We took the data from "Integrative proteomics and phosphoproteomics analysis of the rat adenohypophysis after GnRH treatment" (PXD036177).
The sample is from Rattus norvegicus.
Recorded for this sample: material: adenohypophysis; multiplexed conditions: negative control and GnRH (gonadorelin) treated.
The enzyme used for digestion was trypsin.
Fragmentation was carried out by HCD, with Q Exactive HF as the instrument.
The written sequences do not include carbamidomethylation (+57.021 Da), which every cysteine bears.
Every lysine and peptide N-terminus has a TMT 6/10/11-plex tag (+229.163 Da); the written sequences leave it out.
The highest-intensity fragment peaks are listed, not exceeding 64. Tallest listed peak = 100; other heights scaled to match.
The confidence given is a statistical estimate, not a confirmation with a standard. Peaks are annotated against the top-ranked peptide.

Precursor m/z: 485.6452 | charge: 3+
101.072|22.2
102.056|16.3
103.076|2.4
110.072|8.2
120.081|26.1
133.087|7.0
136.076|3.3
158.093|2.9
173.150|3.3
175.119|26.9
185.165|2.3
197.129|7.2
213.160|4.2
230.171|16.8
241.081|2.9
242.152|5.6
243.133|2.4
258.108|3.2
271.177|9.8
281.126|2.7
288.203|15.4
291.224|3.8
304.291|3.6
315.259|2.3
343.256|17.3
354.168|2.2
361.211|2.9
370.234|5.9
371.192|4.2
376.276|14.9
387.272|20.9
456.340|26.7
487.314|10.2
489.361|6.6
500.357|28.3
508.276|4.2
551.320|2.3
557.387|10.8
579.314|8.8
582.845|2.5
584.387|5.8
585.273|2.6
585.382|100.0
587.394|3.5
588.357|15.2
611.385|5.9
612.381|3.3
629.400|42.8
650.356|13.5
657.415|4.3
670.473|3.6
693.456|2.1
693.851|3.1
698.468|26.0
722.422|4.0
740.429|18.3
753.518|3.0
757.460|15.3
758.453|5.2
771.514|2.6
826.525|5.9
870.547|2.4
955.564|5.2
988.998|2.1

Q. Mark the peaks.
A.
mz,ion
175.119,y1 +R
288.203,y2 +L
387.272,y3 +V
500.357,y4 +L
629.400,y5 +E
757.460,y6 +Q
870.547,y7 +L
343.256,b1 +L
456.340,b2 +L
585.382,b3 +E
698.468,b4 +L
826.525,b5 +Q
955.564,b6 +E
158.093,y1-NH3
271.177,y2-NH3
611.385,y5-H2O
740.429,y6-NH3
315.259,a1
557.387,a3
670.473,a4
185.165,int(LV-CO)
213.160,int(LV)
242.152,int(LQ)
243.133,int(LE)
258.108,int(QE)
371.192,int(ELQ)
101.072,immonium Q
102.056,immonium E
230.171,tag ion

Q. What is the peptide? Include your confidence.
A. LLELQELVLR
How sure: 0.99